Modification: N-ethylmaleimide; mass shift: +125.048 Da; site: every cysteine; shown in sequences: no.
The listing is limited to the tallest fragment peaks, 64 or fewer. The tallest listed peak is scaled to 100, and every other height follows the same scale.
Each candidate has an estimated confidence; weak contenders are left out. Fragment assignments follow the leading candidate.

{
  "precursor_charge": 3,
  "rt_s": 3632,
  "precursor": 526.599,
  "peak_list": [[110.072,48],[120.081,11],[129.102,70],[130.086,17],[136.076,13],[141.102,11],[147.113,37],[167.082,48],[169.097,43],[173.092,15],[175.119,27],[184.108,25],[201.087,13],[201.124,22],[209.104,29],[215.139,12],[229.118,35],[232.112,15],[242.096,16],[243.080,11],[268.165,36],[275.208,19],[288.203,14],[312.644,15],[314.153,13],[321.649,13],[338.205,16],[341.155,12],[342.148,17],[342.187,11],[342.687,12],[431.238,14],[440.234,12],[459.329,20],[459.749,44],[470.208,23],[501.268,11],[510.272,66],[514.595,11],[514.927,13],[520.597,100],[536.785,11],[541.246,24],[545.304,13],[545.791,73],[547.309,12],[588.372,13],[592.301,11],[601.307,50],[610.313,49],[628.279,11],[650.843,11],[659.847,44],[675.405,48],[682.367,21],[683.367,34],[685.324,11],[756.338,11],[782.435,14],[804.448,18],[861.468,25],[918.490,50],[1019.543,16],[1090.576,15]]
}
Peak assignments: 147.113: y1, 275.208: y2, 459.329: y4, 588.372: y5, 675.405: y6, 338.205: y6++, 804.448: y7, 861.468: y8, 431.238: y8++, 918.490: y9, 459.749: y9++, 1019.543: y10, 510.272: y10++, 1090.576: y11, 545.791: y11++, 610.313: y12++, 659.847: y13++, 440.234: y13+++, 129.102: y1-H2O, 130.086: y1-NH3, 501.268: y10-H2O++, 536.785: y11-H2O++, 601.307: y12-H2O++, 650.843: y13-H2O++, 242.096: b2-H2O, 243.080: b2-NH3, 342.148: b3-NH3, 470.208: b4-H2O, 541.246: b5-H2O, 756.338: b8-H2O, 232.112: a2, 520.597: precursor-H2O+++, 173.092: int. AT, 201.087: int. EA, 201.124: int. VE-CO, 229.118: int. VE
Proposed peptides:
1) QMVEATGGESEALKK, confident, 99%
Modified residues: none
Formula: C65H112N18O25S
Intensity explained: 66%
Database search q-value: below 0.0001

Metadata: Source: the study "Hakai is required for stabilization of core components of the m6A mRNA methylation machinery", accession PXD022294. This one is from Drosophila melanogaster. Sample conditions: strain: S2R+; material: cells; genotype: control knockdown (lacZ dsRNA). enzyme=trypsin. Fragmentation was carried out by HCD, with Q Exactive Plus as the instrument.